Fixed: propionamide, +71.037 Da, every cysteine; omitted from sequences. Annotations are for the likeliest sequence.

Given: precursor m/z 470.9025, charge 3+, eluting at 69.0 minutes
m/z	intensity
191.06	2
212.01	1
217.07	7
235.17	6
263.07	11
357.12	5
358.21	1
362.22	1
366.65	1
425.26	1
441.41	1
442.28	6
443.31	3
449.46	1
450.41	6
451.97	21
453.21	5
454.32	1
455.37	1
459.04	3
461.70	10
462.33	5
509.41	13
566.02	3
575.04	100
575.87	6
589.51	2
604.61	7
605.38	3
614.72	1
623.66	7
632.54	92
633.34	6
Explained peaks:
ion	m/z
y5	604.61
y8 2+ +GLK	451.97
y10 2+ +MD	575.04
y11 2+ +D	632.54
b2 +FD	263.07
a2	235.17
y9 2+ or b4	509.41
Rank 1: FDMDGLKEIQSK (very strong)
Mods: none | Bond coverage: 4 of 11 | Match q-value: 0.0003 | Protein: Isoleucine--tRNA ligase (ileS, Q182V2) | Neutral mass: 1409.686 Da

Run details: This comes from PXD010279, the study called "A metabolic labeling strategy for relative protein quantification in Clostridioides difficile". In terms of species, the sample is from Clostridioides difficile 630. The sample: strain: 630Δerm; material: cells; extract: cytosolic protein fraction; medium: brain heart infusion (BHI) complex medium; time: late exponential phase; internal standard: 15N-labelled cells grown on 15N-CDCM. Digested with trypsin. MS2 spectra: CID, acquired on LTQ Orbitrap Velos. Low-resolution MS/MS; allow 0.5 m/z on fragment masses.